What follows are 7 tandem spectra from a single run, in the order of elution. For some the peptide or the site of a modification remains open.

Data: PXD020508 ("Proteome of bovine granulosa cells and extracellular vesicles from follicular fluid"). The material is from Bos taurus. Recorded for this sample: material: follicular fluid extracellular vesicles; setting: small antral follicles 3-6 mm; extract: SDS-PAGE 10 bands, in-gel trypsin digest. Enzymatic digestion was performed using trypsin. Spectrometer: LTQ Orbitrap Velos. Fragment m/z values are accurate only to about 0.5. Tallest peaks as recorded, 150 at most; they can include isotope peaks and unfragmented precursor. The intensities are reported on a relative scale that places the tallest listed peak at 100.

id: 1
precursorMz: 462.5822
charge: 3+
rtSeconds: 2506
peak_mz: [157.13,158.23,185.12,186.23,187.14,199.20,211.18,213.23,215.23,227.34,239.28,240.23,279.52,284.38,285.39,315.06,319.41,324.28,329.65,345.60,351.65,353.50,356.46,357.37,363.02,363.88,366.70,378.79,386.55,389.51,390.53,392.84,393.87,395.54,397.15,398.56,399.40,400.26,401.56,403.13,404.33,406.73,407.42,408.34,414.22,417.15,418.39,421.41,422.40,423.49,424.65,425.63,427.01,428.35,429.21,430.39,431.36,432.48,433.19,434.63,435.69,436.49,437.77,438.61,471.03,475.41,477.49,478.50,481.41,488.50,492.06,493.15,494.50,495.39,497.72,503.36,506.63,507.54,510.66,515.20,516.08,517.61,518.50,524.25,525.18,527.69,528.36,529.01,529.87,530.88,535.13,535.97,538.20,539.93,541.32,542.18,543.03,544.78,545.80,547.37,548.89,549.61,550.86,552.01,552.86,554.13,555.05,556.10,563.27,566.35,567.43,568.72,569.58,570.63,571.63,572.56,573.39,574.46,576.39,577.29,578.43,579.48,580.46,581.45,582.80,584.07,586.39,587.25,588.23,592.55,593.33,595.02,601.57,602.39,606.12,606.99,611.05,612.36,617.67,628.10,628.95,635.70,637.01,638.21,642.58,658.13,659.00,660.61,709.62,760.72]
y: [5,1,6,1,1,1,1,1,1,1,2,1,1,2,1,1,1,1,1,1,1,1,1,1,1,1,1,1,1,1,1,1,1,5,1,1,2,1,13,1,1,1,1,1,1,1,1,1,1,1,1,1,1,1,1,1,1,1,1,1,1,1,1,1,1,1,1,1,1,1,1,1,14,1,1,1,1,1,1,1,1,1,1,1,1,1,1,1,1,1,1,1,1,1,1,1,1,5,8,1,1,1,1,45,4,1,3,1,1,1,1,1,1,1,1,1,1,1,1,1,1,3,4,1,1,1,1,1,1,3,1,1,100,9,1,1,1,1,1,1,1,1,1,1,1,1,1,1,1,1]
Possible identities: {"ALVDGPC(+71.04)TQVRR": "35%", "anything else": "65%"}
Observed mass: 1384.725 Da
Labelled peaks: 185.12 -> b2, 284.38 -> b3, 401.56 -> y10+++, 494.50 -> y8++, 552.01 -> y9++, 592.55 -> y10-H2O++, 601.57 -> y10++

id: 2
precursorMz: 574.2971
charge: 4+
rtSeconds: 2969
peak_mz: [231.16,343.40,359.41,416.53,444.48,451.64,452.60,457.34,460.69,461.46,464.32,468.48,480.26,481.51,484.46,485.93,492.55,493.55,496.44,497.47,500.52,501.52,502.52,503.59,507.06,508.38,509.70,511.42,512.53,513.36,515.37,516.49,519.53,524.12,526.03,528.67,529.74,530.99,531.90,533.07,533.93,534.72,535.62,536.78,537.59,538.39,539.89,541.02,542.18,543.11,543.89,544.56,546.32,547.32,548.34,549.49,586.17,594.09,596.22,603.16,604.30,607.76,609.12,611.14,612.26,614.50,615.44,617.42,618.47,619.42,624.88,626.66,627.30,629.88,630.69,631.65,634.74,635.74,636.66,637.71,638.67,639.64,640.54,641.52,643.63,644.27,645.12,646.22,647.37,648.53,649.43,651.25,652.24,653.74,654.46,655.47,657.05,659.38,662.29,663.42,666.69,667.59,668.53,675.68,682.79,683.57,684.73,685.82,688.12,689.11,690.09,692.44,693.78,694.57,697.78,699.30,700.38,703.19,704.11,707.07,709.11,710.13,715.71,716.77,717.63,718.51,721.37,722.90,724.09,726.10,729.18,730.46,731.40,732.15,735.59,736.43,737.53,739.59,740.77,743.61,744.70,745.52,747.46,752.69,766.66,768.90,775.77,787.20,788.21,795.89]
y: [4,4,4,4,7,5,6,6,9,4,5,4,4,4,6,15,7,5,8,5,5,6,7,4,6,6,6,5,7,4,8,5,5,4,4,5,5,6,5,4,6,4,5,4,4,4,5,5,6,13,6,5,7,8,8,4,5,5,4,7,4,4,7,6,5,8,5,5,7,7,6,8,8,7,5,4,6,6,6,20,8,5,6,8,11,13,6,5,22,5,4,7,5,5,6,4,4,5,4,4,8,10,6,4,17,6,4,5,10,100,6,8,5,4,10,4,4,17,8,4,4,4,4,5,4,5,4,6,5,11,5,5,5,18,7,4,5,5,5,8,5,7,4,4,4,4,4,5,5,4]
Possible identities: no reliable match
Observed mass: 2293.159 Da

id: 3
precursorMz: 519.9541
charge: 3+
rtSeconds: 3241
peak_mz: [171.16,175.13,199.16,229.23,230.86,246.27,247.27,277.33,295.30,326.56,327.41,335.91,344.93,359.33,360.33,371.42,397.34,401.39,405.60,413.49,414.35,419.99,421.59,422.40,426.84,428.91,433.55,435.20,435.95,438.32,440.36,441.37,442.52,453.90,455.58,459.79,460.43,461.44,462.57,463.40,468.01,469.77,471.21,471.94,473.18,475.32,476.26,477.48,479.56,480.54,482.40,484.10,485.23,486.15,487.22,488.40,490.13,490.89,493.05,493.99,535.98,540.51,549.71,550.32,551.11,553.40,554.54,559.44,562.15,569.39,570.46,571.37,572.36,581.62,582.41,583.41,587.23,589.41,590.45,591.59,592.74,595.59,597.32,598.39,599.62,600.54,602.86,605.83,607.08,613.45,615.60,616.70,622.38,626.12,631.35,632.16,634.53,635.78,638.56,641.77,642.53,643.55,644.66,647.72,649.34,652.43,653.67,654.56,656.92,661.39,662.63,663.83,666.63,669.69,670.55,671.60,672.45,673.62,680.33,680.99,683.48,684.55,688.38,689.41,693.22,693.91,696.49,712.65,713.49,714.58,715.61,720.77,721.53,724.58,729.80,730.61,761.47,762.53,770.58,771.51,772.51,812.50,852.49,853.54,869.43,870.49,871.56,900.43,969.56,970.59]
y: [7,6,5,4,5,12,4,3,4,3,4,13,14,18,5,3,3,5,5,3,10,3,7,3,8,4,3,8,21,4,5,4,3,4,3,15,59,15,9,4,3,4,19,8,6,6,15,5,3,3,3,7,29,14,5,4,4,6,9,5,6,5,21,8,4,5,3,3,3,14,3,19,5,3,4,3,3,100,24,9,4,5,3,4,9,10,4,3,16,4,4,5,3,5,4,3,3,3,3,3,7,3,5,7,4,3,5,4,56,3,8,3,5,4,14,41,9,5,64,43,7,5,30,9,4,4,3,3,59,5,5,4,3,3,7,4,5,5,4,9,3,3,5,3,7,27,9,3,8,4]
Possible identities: {"VVKLEN(+0.98)GEVETIAR": "90%"}
Error: -0.3 ppm; Observed mass: 1556.840 Da
Labelled peaks: 175.13 -> y1, 199.16 -> b2, 246.27 -> y2, 344.93 -> y6++, 359.33 -> y3, 360.33 -> y3 13C, 426.84 -> b8-H2O++, 435.95 -> b8++, 440.36 -> b4, 460.43 -> y4, 461.44 -> y4 13C, 476.26 -> b9-H2O++, 485.23 -> b9++, 549.71 -> b10++, 569.39 -> b5, 570.46 -> b5 13C, 571.37 -> y5-H2O, 589.41 -> y5, 590.45 -> y5 13C, 600.54 -> b11++, 656.92 -> b12++, 680.33 -> y12++, 688.38 -> y6, 689.41 -> y6 13C, 870.49 -> b8, 871.56 -> b8 13C, 969.56 -> b9, 970.59 -> b9 13C

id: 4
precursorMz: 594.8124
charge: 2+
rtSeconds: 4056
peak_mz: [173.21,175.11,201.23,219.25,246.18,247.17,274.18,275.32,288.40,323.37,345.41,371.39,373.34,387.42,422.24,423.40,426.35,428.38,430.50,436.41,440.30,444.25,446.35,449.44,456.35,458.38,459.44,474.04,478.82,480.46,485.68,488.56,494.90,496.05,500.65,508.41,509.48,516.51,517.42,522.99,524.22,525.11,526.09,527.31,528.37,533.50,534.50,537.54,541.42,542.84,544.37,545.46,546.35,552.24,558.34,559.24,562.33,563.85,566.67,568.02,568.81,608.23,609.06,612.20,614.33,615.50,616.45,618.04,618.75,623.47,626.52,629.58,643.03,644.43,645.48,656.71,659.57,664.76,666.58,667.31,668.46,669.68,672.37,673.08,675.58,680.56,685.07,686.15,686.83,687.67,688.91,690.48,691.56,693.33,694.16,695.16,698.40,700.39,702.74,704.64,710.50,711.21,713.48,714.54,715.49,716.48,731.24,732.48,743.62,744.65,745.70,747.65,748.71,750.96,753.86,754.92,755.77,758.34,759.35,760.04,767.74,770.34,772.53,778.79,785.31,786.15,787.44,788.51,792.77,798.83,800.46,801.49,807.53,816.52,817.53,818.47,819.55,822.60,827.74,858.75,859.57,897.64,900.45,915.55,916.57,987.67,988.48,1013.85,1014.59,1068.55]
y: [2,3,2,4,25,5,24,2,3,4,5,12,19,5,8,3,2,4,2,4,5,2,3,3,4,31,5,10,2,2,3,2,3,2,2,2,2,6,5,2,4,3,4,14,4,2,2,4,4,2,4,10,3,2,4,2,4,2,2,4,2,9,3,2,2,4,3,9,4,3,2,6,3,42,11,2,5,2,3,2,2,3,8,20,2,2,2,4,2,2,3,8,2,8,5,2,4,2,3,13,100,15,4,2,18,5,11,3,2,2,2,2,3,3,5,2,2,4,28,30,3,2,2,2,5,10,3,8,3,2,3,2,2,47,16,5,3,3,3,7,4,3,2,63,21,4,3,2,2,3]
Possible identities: {"C(+71.04)VVTAWSPVR": "70%", "anything else": "30%"}
Observed mass: 1187.610 Da
Labelled peaks: 175.11 -> y1, 246.18 -> a2, 274.18 -> b2 or y2, 371.39 -> y3, 373.34 -> b3, 440.30 -> y4-H2O, 446.35 -> a4, 456.35 -> b4-H2O, 458.38 -> y4, 459.44 -> y4 13C, 527.31 -> b5-H2O, 528.37 -> b5-H2O 13C, 545.46 -> b5, 546.35 -> b5 13C, 644.43 -> y5, 645.48 -> y5 13C, 715.49 -> y6, 716.48 -> y6 13C, 800.46 -> b7-H2O, 816.52 -> y7, 817.53 -> y7 13C, 915.55 -> y8, 916.57 -> y8 13C

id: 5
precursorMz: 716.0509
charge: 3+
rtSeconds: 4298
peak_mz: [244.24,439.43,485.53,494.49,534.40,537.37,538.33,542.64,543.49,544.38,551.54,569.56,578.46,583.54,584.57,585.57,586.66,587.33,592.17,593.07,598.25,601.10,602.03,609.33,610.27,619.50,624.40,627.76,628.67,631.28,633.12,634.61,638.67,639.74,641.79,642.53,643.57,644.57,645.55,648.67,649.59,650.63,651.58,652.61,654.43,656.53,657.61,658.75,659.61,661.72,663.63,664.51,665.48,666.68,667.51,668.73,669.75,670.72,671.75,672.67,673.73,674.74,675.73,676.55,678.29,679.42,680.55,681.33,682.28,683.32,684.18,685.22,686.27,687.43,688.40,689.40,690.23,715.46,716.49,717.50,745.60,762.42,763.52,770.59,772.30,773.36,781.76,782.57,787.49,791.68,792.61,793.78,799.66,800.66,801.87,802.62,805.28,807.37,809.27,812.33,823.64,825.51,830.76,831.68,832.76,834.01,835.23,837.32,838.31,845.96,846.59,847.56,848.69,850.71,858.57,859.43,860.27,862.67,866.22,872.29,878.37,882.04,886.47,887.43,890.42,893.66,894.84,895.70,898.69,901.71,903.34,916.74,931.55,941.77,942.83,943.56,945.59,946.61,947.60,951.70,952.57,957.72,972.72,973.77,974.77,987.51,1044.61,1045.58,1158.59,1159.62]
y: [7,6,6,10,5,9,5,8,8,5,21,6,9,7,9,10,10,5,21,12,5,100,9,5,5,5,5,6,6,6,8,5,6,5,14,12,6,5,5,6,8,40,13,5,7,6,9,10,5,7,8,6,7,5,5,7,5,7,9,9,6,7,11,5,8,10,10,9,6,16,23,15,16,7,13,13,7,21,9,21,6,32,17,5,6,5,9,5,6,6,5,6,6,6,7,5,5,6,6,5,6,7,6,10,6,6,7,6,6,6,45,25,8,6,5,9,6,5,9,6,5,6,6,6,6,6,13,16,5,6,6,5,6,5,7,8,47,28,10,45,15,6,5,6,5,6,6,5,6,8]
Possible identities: {"VVNHSPQPQNVVFDVQIPK as its M+1 isotope": "70%", "VVNHSPQPQN(+0.98)VVFDVQIPK": "15%", "anything else": "15%"}
Deamidation and a 13C precursor both add about 1 Da.
Observed mass: 2145.131 Da (M+1 peak)
Labelled peaks for the leading candidate: 244.24 -> y2, 494.49 -> b9++, 537.37 -> b5, 551.54 -> b10++, 584.57 -> y5, 601.10 -> b11++, 650.63 -> b12++, 762.42 -> b7, 763.52 -> b7 13C, 781.76 -> b14++, 846.59 -> y7, 847.56 -> y7 13C, 859.43 -> b8, 894.84 -> b16++, 945.59 -> y8, 946.61 -> y8 13C, 951.70 -> b17++, 987.51 -> b9, 1044.61 -> y9, 1045.58 -> y9 13C, 1158.59 -> y10

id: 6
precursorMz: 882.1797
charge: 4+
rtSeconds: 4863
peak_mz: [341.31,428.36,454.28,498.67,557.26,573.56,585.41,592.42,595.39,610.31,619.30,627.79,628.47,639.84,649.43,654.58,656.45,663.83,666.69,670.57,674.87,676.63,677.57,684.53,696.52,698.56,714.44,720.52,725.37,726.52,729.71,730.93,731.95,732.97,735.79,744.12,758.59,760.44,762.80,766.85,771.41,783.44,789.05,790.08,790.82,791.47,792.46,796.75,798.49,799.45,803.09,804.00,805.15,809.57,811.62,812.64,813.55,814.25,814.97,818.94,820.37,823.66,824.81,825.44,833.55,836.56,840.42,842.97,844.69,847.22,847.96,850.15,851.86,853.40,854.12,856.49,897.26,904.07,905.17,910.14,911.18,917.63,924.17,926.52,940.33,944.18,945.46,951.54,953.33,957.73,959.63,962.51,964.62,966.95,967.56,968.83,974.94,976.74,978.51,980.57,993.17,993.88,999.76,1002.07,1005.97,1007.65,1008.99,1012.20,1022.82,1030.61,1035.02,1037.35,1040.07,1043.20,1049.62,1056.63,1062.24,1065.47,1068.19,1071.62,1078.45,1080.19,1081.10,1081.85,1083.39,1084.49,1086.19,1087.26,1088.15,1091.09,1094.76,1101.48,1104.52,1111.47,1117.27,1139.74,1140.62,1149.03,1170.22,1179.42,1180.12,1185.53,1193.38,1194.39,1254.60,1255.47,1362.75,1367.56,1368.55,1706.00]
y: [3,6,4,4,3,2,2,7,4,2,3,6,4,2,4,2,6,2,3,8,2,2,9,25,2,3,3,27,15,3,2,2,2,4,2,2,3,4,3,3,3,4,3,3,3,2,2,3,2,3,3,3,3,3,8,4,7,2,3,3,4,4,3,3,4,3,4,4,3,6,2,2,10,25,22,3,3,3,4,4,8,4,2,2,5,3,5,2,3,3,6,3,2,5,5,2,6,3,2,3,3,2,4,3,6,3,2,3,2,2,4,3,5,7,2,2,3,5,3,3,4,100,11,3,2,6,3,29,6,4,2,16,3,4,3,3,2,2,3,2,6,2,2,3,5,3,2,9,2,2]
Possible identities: {"SHC(+57.02)IAE(+14.02)VEKDAIPENLPPLTADFAEDKDVC(+57.02)K": "50%", "SHC(+57.02)IAEVE(+14.02)KDAIPENLPPLTADFAEDKDVC(+57.02)K": "25%", "SHC(+57.02)IAEVEK(+14.02)DAIPENLPPLTADFAEDKDVC(+57.02)K": "5%", "anything else": "20%"}
Positional isomers that this scan does not fully resolve.
Observed mass: 3524.690 Da
Labelled peaks for the leading candidate: 684.53 -> b12++, 720.52 -> y19+++, 853.40 -> y15++, 911.18 -> b16++, 940.33 -> b8, 1080.19 -> y19++, 1101.48 -> y29+++, 1111.47 -> y9, 1254.60 -> b11, 1255.47 -> b11 13C, 1367.56 -> b12, 1368.55 -> b12 13C

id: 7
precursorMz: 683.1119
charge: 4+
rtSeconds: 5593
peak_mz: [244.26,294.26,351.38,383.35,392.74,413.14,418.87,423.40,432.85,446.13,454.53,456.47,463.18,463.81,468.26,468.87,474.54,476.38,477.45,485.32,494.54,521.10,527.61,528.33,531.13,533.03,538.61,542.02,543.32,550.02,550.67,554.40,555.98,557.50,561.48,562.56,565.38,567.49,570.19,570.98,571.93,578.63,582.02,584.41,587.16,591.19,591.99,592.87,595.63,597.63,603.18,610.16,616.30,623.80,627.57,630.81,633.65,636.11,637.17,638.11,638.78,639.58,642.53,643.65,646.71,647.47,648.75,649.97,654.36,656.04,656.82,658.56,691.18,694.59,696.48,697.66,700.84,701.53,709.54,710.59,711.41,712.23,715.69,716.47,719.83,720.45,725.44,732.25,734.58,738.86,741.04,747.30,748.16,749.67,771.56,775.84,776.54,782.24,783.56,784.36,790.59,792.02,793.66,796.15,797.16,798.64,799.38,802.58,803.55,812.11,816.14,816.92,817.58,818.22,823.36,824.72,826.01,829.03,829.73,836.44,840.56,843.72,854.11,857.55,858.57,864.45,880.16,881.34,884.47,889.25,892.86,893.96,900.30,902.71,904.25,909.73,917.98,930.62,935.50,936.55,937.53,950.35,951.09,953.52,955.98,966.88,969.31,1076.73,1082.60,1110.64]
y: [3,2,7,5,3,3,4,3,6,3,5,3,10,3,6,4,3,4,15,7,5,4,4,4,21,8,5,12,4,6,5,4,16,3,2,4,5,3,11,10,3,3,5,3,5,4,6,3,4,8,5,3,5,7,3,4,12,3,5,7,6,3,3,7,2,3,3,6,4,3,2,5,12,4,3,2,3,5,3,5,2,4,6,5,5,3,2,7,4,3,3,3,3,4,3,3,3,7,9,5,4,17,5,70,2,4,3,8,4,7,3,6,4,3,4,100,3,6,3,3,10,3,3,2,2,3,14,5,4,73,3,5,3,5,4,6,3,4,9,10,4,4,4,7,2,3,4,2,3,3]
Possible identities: {"LIRDVWGIEGPIDAAFTRVNC(+71.04)QGK": "35%", "anything else": "65%"}
Observed mass: 2728.418 Da
Labelled peaks: 383.35 -> b3, 477.45 -> b8++, 531.13 -> y14+++, 542.02 -> b9++, 633.65 -> y11++, 691.18 -> y12++, 783.56 -> b6, 796.15 -> y14++, 824.72 -> y15++, 840.56 -> b7, 880.16 -> y16-H2O++, 889.25 -> y16++, 935.50 -> b8-H2O, 936.55 -> b8-NH3 or y17-H2O++